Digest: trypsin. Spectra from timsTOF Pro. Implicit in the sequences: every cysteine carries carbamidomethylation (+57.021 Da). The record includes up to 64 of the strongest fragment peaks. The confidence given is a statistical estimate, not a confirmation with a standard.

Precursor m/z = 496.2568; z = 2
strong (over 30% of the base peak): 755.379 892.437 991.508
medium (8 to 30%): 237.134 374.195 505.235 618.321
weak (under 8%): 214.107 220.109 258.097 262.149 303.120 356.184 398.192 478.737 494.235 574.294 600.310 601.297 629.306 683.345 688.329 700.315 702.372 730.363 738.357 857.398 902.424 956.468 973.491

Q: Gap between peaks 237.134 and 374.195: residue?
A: The spacing of 137.061 matches histidine (H), whose residue mass is 137.059.

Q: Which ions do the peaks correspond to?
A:
mz,ion
262.149,y(2)
505.235,y(4)
618.321,y(5)
755.379,y(6)
892.437,y(7)
237.134,b(2)
374.195,b(3)
730.363,b(6)
600.310,y(5)-H2O
601.297,y(5)-NH3
738.357,y(6)-NH3
356.184,b(3)-H2O
702.372,a(6)
991.508,parent
494.235,internal-HLNE

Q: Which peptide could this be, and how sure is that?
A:
* VHHLNESR - very strong, 99%

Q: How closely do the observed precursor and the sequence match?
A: Referenced to the computed m/z of 496.2570, the error is -0.5 ppm.

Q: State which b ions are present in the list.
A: b2, b3 and b6.

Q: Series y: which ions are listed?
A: y2, y4, y5, y6 and y7.

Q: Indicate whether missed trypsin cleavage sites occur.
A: It has none.